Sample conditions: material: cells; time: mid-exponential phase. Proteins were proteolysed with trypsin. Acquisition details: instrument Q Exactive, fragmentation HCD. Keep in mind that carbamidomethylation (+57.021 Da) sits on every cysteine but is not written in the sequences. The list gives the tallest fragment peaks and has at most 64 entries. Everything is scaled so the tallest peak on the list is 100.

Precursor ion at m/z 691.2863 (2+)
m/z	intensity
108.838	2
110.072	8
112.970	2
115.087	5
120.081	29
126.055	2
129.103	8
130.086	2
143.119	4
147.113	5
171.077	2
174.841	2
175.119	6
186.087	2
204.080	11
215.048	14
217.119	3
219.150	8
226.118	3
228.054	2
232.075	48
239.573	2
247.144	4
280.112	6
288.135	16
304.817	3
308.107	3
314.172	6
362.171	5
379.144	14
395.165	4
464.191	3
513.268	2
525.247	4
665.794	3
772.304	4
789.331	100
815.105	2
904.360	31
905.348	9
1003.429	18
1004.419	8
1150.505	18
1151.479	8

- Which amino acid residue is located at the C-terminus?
  Arginine [R].

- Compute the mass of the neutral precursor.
  It is 1380.558 Da, since (m/z − 1.00728) × 2 gives that value.

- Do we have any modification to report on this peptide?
  No.

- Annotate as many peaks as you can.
  120.081 [imm. F], 175.119 [y1], 204.080 [a2], 219.150 [int. FV-CO], 232.075 [b2], 247.144 [int. FV], 280.112 [int. CF-CO], 308.107 [int. CF], 362.171 [int. FVD], 379.144 [b3], 395.165 [y6++], 464.191 [y3], 772.304 [y6-NH3], 789.331 [y6], 904.360 [y7], 1003.429 [y8], 1150.505 [y9]

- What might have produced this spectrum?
  * ACFVDPNNCER, probability 0.99

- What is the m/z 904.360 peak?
  The ion y7 accounts for m/z 904.360: the last 7 residues (DPNNCER), charge 1+.

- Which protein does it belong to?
  Phosphate acetyltransferase (pta, B0M9X1, Anaerostipes caccae), residues 64 to 74.

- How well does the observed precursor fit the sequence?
  The m/z should be 691.2848 in theory, so the error is +2.2 ppm.